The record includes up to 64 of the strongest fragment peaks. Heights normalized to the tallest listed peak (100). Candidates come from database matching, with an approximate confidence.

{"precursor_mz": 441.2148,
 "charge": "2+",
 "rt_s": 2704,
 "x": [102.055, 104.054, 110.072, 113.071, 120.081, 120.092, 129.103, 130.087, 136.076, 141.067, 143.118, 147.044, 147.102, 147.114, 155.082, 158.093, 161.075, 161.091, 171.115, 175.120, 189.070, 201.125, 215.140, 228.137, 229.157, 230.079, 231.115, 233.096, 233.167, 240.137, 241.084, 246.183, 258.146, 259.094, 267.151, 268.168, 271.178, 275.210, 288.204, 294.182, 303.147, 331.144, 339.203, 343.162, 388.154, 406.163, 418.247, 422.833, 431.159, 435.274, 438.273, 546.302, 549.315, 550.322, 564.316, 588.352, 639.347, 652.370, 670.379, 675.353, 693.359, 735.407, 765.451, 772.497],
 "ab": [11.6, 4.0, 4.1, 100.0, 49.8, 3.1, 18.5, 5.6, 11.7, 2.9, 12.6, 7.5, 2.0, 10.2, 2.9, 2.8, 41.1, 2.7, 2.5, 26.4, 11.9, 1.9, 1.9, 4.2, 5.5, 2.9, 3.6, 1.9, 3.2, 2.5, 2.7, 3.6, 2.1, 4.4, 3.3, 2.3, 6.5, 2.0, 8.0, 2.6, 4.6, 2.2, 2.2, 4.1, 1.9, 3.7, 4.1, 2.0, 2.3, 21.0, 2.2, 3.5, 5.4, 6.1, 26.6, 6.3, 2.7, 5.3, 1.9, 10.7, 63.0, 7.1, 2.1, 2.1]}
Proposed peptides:
#1 GMEEFLR (99%)
PTMs: none
Molecular formula: C38H60N10O12S
Matched intensity: 51%
Backbone bonds with an ion: 5 of 6
Assignments: 175.120 [y1] | 288.204 [y2] | 435.274 [y3] | 564.316 [y4] | 693.359 [y5] | 189.070 [b2] | 158.093 [y1-NH3] | 271.178 [y2-NH3] | 418.247 [y3-NH3] | 546.302 [y4-H2O] | 675.353 [y5-H2O] | 161.075 [a2] | 241.084 [EE-H2O internal] | 259.094 [EE internal] | 388.154 [EEF-H2O internal] | 406.163 [EEF internal] | 102.055 [immonium E] | 104.054 [immonium M] | 120.081 [immonium F]

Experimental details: The sample was obtained from Saccharomyces cerevisiae. Recorded for this sample: material: mitochondria; genotype: wild type; method: Orbitrap Exploris 480, DDA positive mode. Digested with trypsin. The spectra were recorded with HCD fragmentation.